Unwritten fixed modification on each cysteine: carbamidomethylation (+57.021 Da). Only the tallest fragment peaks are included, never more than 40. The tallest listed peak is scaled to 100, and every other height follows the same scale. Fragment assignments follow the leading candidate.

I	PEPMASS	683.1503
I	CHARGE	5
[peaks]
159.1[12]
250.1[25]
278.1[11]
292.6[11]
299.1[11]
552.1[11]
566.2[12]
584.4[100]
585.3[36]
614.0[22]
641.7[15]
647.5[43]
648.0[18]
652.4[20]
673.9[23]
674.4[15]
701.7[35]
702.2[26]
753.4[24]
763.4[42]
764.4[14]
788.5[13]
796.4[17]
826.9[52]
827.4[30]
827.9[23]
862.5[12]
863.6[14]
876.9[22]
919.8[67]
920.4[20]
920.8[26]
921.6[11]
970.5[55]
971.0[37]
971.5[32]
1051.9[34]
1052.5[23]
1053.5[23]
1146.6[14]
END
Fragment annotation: 584.4 is y5, 292.6 is y5 2+, 796.4 is y7 +PD, 652.4 is y11 2+, 753.4 is y13 2+ +SN(deam), 826.9 is y14 2+ +F, 876.9 is y15 2+ +V, 920.4 is y16 2+ +S, 614.0 is y16 3+, 970.5 is y17 2+ +T, 647.5 is y17 3+, 1051.9 is y18 2+ +Y, 701.7 is y18 3+, 763.4 is b7, 862.5 is b8 +V, 1146.6 is b11 +GLN, 585.3 is y5 M+1, 764.4 is b7 M+1
Putative peptide: LKASTDFVGLNYYTSVFSN(deam)HLEKPDPSKPR (0.95)
Mods: deamidation on N19
Precursor mass error: +0.1 ppm
Intensity explained: 54%
Bond coverage: 12 of 29
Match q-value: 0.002
Residues whose order the peaks leave open: L1-F7, G9-N11, S18-N19, H20-K23, P24-D25, P26-R30

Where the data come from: The sample is from Arabidopsis thaliana. Recorded for this sample: material: seedlings (2-week-old); extract: anti-GFP immunoprecipitate. Digestion was done with trypsin. The spectra were recorded on Orbitrap Fusion. Fragment m/z values are accurate only to about 0.5.